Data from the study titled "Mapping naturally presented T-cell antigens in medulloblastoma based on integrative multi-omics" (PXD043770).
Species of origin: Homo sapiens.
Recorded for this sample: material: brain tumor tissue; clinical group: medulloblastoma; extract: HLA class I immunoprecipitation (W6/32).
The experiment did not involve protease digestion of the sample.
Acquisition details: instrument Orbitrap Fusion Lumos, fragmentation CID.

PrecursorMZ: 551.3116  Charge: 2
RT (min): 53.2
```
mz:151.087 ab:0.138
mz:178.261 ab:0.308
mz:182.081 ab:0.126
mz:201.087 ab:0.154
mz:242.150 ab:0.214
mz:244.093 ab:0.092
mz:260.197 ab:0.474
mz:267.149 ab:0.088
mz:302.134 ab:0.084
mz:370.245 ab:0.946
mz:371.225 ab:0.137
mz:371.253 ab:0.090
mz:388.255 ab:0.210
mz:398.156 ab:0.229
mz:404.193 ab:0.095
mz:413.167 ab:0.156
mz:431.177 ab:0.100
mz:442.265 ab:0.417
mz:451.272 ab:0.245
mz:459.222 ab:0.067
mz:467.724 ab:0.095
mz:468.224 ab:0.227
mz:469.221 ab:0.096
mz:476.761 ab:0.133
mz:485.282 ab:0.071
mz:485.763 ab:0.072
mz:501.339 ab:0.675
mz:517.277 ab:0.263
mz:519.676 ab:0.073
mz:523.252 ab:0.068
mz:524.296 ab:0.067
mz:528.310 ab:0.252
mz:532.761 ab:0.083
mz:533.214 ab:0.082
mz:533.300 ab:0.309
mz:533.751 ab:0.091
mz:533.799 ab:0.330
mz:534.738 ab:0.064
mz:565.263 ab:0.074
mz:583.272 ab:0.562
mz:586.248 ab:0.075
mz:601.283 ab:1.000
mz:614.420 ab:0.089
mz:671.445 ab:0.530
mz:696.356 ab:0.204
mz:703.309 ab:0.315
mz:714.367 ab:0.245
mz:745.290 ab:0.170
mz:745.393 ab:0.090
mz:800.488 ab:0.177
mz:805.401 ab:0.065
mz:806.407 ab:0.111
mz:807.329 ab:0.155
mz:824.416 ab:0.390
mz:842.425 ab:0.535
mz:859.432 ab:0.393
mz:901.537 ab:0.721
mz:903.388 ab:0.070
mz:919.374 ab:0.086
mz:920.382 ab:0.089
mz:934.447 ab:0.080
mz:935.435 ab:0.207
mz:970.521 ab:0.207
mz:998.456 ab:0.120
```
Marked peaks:
601.283  b6
370.245  y3-H2O
901.537  y8
501.339  y4
583.272  b6-H2O
842.425  b8
671.445  y6
260.197  y2
442.265  y8-H2O^2+
824.416  b8-H2O
451.272  y8^2+
714.367  b7
242.150  int. LQ
388.255  y3
970.521  b9
696.356  b7-H2O
800.488  y7
413.167  b4-H2O
201.087  b2
371.225  y3-NH3
476.761  b9-H2O^2+
431.177  b4
614.420  y5
302.134  b3
485.763  b9^2+
Proposed peptide: AETEGILQKL [confident, 99%]
Molecular formula: C48H84N12O17; Monoisotopic mass: 1100.6077 Da; Error: +0.8 ppm; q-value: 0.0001; Protein match: Kinectin (KTN1, Q86UP2); Residues: 1144-1153; Measured neutral mass: 1100.609 Da; Order taken from the database: A1-E2
Looks chimeric with: NENDIITHF, charge 2, m/z 551.76; its peaks: b2 244.093, y3 404.193, y4 517.277, b5 586.248, y6 745.393, y7 859.432